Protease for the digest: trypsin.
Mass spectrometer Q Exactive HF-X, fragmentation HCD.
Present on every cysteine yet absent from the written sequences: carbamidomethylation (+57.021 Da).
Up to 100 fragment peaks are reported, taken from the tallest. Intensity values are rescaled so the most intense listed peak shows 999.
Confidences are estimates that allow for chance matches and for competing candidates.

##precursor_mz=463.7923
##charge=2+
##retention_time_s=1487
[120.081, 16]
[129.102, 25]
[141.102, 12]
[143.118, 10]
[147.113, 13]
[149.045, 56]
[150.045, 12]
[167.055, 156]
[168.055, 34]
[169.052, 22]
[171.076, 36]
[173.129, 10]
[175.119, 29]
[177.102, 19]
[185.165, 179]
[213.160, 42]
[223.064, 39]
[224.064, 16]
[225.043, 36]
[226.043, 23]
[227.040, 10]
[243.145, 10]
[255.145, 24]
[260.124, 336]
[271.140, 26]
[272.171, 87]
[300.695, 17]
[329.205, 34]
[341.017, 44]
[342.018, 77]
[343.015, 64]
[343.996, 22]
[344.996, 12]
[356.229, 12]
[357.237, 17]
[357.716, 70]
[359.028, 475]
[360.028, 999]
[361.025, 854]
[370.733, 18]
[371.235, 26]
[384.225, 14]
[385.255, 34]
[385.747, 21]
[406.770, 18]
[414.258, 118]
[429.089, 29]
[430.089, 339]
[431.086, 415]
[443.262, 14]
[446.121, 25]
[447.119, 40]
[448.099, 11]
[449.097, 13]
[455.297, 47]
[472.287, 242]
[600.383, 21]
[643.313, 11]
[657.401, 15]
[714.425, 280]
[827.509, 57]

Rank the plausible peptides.
VLK(+114.04)SLPR
Chance of being right: 0.99

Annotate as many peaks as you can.
y1 = 175.119, a2 = 185.165, b2 = 213.160, y2-NH3 = 255.145, y2 = 272.171, y5^2+ = 357.716, y3 = 385.255, y6^2+ = 414.258, int LK(+114.04)S = 443.262, b3 = 455.297, y4 = 472.287, y5 = 714.425, y6 = 827.509

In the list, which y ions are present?
y1, y2, y3, y4, y5 and y6.

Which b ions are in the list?
b2 and b3.

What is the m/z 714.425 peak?
What appears at m/z 714.425 is y5, namely the last 5 residues (KSLPR), charge 1+.

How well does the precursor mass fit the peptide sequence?
Taking 463.7927 as the calculated m/z, the error equals -0.9 ppm.